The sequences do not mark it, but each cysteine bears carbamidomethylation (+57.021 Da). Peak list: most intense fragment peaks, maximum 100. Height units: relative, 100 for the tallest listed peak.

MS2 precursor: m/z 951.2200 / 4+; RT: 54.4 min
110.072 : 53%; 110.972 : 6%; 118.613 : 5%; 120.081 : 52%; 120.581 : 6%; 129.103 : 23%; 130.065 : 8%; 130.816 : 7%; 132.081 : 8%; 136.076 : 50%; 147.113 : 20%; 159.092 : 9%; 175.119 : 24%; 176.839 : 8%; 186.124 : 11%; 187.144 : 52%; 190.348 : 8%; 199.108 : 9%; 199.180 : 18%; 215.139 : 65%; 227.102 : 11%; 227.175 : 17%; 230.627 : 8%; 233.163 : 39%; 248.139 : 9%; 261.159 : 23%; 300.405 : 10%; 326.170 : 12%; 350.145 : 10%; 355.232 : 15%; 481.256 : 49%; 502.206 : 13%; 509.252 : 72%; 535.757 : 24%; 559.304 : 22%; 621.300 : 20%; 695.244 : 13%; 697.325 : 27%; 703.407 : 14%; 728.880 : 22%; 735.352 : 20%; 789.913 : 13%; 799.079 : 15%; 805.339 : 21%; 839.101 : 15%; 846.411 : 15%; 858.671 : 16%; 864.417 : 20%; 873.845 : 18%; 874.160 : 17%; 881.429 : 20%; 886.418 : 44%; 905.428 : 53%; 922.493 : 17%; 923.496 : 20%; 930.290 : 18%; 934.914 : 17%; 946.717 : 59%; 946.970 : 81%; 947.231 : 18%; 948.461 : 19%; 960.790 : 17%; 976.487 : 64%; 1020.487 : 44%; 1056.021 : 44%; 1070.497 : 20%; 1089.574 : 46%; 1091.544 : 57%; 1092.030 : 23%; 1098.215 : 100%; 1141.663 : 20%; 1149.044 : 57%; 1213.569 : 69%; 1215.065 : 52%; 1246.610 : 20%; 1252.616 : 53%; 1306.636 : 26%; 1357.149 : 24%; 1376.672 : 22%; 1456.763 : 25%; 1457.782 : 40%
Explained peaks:
- 789.913: y13²⁺
- 1092.030: y19²⁺
- 1306.636: y23²⁺
- 1357.149: y24²⁺
- 509.252: b4
- 735.352: b6
- 976.487: b8
- 1089.574: b9
- 481.256: a4
- 946.717: parent-H2O⁴⁺
- 946.970: parent-NH3⁴⁺
- 355.232: int(QLI)
- 110.072: imm. H
- 120.081: imm. F
- 136.076: imm. Y
- 159.092: imm. W
Peptide matches:
  (pyro)-QIFHPEQLITGKEDAANNYAWGHYTIGKEFIDL | 0.90
Modified residues: cyclisation to pyroglutamate on the N-terminus
Order not fixed by the main ion series: Q1-H4, P5-E6, Q7-L8, G11-D14, A15-A20, W21-L33

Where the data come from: Sample: Homo sapiens. Fragmentation used: HCD.